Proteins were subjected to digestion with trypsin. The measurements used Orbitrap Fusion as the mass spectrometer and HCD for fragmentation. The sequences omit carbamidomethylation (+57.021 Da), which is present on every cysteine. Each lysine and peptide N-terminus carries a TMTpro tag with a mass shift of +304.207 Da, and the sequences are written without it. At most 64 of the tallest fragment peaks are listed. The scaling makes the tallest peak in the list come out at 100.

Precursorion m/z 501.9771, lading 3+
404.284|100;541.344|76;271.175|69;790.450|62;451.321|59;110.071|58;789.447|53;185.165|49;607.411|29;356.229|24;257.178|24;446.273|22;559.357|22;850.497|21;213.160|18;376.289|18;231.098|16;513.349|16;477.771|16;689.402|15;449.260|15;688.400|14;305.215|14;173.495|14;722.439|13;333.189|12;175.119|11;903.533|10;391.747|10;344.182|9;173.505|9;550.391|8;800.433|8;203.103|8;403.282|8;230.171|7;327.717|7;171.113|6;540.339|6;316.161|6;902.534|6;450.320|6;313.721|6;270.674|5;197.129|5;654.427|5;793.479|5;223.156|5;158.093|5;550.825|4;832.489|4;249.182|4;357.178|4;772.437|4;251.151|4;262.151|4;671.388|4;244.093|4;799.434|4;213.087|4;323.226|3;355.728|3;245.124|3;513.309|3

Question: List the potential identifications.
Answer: VHIGADGVK
Assignment confidence: 0.99

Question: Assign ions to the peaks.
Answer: y1 (451.321), y2 (550.391), y3 (607.411), y4 (722.439), y5 (793.479), y6 (850.497), y8++ (550.825), b1 (404.284), b2 (541.344), b2++ (271.175), b3 (654.427), b3++ (327.717), b4++ (356.229), b5++ (391.747), b6++ (449.260), b7++ (477.771), y6-H2O (832.489), a1 (376.289), a2 (513.349), int. IG (171.113), int. HI-CO (223.156), int. GAD (244.093), int. HI (251.151), int. IGAD (357.178), immonium H (110.071), cleaved tag (305.215)

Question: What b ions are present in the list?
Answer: b1, b2, b3, b4, b5, b6 and b7.